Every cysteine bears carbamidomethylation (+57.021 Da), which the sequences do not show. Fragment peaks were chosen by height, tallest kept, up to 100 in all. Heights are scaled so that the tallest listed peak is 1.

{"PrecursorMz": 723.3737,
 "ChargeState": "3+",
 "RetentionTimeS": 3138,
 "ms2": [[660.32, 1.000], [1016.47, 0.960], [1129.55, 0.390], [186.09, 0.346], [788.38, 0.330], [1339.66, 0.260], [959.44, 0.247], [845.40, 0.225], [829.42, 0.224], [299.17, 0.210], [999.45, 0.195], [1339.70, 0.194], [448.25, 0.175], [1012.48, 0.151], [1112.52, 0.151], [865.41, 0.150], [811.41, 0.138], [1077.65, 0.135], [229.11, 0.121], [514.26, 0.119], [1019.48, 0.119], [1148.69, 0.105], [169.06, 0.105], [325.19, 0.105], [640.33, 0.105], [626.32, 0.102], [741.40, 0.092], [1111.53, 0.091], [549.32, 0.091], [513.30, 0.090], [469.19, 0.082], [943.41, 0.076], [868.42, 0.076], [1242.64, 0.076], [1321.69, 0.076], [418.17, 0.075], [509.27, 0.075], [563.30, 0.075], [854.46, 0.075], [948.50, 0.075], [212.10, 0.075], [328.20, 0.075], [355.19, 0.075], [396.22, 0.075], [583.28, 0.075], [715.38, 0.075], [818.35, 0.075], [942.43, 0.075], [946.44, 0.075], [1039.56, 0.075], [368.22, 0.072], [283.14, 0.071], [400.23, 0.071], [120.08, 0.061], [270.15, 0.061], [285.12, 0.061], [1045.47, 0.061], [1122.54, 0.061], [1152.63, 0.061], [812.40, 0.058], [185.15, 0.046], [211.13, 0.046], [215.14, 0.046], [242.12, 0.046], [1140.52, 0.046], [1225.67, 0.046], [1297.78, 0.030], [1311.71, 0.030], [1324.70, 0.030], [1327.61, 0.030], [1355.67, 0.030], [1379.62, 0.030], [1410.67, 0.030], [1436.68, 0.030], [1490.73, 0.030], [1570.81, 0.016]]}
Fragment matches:
  660.32 y6
  1016.47 y11
  1129.55 y12
  186.09 b2
  788.38 y8
  959.44 y10
  845.40 y9
  829.42 b8
  299.17 b3
  999.45 y11-NH3
  1339.70 y14
  448.25 y4
  1112.52 y12-NH3
  811.41 b8-H2O
  169.06 b2-NH3
  626.32 b6-H2O
  1111.53 y12-H2O
  513.30 b5
  1242.64 y13
  1321.69 y14-H2O
  418.17 internal TMAN
  212.10 internal NP
  396.22 internal ANPI
  715.38 b7
  942.43 y10-NH3
  1039.56 b10
  1152.63 b11
  812.40 b8-NH3
  1436.68 y15-NH3
Match: GQILTMANPIIGNGGAPDTTAR
Confidence: firm
Theoretical neutral mass: 2167.1056 Da | Mass error: -2.9 ppm | Backbone bonds with an ion: 13 of 21 | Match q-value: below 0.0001 | Residues whose order the peaks leave open: G1-Q2, L4-T5, M6-A7, G15-A16, P17-D18, T19-R22

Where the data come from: Enzyme: trypsin.